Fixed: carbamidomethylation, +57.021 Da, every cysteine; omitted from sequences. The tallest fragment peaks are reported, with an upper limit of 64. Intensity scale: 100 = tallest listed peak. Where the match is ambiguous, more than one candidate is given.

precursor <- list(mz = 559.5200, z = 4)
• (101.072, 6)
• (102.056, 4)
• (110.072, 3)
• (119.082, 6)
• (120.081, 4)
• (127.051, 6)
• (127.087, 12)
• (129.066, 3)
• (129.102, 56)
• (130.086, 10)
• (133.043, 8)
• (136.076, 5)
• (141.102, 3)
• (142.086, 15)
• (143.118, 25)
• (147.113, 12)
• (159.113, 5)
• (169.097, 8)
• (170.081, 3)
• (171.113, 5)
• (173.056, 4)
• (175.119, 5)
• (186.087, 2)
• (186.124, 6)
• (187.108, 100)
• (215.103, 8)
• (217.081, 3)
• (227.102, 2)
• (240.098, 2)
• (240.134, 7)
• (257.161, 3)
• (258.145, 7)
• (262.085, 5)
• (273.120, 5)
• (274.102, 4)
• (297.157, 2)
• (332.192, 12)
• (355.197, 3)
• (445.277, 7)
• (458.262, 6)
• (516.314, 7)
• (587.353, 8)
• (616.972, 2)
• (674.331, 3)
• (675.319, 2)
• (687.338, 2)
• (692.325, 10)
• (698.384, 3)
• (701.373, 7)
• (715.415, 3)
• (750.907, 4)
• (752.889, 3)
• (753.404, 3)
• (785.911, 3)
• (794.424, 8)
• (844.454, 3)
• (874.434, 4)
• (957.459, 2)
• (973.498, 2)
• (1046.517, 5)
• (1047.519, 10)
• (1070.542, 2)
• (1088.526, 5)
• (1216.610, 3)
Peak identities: 147.113 [y1 +K], 332.192 [y3 +GQ], 445.277 [y4 +L], 516.314 [y5 +A], 587.353 [y6 +A], 715.415 [y7 +Q], 844.454 [y8 +E], 973.498 [y9 +E], 1088.526 [y10 +D], 1216.610 [y11 +K], 701.373 [y13^2+ +GK], 750.907 [y14^2+ +V], 794.424 [y15^2+ +S], 874.434 [y16^2+ +C], 616.972 [y17^3+ +T], 674.331 [y19^3+ +GD], 215.103 [b2 +DV], 129.102 [y1-H2O], 130.086 [y1-NH3], 257.161 [y2-H2O], 258.145 [y2-NH3], 698.384 [y7-NH3], 785.911 [y15-NH3^2+], 187.108 [a2], 143.118 [internal LG-CO], 171.113 [internal LG], 173.056 [internal GD], 186.087 [internal GQ], 186.124 [internal GK], 217.081 [internal DT], 262.085 [internal TC], 274.102 [internal GDT], 101.072 [Imm-Q], 102.056 [Imm-E], 133.043 [Imm-C(cam)]
Candidates:
1) DVGDTCSVGKKDEEQAALGQK | 99%
Mods: only the fixed ones; Elemental formula: C90H151N27O37S; Mass error: +1.1 ppm; Observed mass: 2234.051 Da; Order not shown by the fragments: D1-V2, G3-D4, G9-K10, G19-Q20

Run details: Taxon: Homo sapiens. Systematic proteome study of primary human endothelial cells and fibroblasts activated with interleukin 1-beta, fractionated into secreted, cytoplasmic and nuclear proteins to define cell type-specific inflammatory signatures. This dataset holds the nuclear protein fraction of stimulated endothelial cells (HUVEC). Recorded for this sample: strain: HUVEC (primary human umbilical vein endothelial cells); material: endothelial cells; treatment: interleukin 1-beta; extract: nuclear protein fraction; method: label-free DDA, Q Exactive. Protein digestion was performed with trypsin. The peptide ions were fragmented by HCD.